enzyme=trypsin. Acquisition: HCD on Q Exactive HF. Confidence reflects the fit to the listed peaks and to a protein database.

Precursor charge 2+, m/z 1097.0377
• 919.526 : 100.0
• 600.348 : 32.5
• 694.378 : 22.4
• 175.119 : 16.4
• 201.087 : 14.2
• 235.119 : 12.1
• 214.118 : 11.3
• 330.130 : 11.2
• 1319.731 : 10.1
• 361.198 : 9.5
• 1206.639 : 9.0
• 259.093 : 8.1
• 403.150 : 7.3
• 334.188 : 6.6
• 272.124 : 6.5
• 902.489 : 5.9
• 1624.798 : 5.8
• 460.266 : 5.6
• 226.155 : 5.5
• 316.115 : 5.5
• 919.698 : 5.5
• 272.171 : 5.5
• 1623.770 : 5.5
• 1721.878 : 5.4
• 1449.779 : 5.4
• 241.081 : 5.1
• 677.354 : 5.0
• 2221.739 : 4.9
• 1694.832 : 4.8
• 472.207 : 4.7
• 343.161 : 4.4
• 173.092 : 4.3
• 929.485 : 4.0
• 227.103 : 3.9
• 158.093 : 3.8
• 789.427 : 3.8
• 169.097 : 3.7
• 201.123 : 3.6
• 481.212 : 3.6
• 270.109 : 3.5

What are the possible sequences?
#1 AAAEESGEEITADPKPHVWR 0.99

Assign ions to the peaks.
y1 (175.119), y2 (361.198), y3 (460.266), y5 (694.378), y7 (919.526), y10 (1206.639), y11 (1319.731), b3 (214.118), b4 (343.161), b5 (472.207), y1-17 (158.093), y5-17 (677.354), TA internal (173.092), AE internal (201.087), PK internal (226.155), PH internal (235.119), EE-18 internal (241.081), EE internal (259.093), AAE internal (272.124), GEE internal (316.115), AEE internal (330.130), PHV internal (334.188)

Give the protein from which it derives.
Flagellar radial spoke protein 1 (RSP1, Q27YU0), residues 507 to 526.

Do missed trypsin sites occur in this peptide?
No, none.

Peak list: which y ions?
y1, y2, y3, y5, y7, y10 and y11.

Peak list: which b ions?
b3, b4 and b5.